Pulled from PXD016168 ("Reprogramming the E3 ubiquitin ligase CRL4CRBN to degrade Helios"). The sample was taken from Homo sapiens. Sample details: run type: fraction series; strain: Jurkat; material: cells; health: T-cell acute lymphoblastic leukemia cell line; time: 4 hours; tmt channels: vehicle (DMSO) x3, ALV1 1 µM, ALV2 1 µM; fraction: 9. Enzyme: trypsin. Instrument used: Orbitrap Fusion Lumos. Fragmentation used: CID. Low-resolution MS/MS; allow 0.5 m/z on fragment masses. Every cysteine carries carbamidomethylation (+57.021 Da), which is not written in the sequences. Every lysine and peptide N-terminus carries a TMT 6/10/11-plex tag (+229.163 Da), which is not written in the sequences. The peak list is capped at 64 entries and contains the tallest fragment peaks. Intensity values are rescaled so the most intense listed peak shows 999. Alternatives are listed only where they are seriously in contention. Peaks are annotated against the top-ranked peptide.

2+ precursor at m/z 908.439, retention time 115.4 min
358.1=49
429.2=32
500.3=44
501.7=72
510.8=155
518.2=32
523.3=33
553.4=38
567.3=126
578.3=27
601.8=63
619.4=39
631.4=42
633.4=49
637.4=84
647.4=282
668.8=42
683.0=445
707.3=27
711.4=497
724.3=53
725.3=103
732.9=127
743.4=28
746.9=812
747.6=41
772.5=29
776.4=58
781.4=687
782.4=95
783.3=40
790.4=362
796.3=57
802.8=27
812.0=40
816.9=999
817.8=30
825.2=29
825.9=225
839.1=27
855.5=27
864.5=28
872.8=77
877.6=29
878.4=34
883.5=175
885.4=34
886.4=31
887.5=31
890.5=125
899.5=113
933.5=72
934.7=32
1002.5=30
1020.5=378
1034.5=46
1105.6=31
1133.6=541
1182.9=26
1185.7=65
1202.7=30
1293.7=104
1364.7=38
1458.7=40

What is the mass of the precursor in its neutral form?
1814.863 Da, found by subtracting 1.00728 from the m/z and multiplying the difference by 2.

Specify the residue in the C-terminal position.
That is phenylalanine (F).

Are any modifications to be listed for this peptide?
No modification to report.

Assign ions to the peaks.
523.3 → y(6)
796.3 → y(8) +IC
933.5 → y(9) +H
1034.5 → y(10) +T
1458.7 → y(13) +FNY
358.1 → b(1) +Q
619.4 → b(3) +FN
782.4 → b(4) +Y
883.5 → b(5) +T
1020.5 → b(6) +H
1133.6 → b(7) +I
567.3 → b(7)²⁺
1293.7 → b(8) +C
1364.7 → b(9) +A
683.0 → b(9)²⁺
711.4 → b(10)²⁺ +G
746.9 → b(11)²⁺ +A
790.4 → b(12)²⁺ +S
825.9 → b(13)²⁺ +A
1002.5 → b(6)-H2O
855.5 → a(5)
1105.6 → a(7)
647.4 → b(8)²⁺ or y(12)-H2O²⁺
899.5 → precursor-H2O²⁺
783.3 → b(4) M+1

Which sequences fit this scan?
{"QFNYTHICAGASAF": "99%"}

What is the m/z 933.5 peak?
Peak at m/z 933.5, assigned y(9): the last 9 residues (HICAGASAF), charge 1+.